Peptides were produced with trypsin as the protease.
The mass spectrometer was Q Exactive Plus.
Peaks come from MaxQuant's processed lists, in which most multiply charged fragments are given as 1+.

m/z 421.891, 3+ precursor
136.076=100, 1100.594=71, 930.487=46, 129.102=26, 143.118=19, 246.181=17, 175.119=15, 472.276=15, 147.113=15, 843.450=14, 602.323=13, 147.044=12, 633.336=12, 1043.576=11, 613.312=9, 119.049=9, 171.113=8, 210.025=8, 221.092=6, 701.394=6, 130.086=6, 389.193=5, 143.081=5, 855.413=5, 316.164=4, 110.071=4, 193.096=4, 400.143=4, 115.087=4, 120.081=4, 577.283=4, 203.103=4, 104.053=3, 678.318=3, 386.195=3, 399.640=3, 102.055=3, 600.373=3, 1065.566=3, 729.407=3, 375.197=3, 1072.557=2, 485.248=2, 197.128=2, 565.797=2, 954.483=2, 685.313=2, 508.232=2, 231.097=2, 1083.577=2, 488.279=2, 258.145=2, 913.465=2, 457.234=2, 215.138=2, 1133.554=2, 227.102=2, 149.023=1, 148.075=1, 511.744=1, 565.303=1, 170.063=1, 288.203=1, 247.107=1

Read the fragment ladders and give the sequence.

The neutral mass calculated from the precursor m/z 421.891 and charge 3+ is 1262.651 Da.

The y ions, taken from the C-terminus, build up from water plus a proton (19.018):
y1 147.113: +128.095 = K
y2 246.181: +99.068 = V
y4 472.276: +226.095 = possibly E + P (order not shown)
y5 600.373: +128.097 = K
y6 729.407: +129.034 = E
y7 843.450: +114.043 = N
y8 930.487: +87.037 = S
y9 1043.576: +113.089 = L/I
y10 1100.594: +57.018 = G
Taking the last y ion from MH+ leaves 163.06 = Y

Partial sequence: YGLSNEK{226.095}VK. L is written for L/I.

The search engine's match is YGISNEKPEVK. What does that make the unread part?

- PE: calculated 226.095, observed 226.095
Peptide mass: 1262.651 Da (calculated).

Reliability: 99%
Ion assignments:
147.113,y1+
246.181,y2+
472.276,y4+
600.373,y5+
729.407,y6+
843.450,y7+
930.487,y8+
1043.576,y9+
1100.594,y10+
221.092,b2+
129.102,y1-H2O+
130.086,y1-NH3+
913.465,y8-NH3+
457.234,y8-NH3++
1083.577,y10-NH3+
316.164,b3-H2O+
193.096,a2+
143.118,int. GI-CO
171.113,int. GI
227.102,int. PE
258.145,int. EK
102.055,immonium E
136.076,immonium Y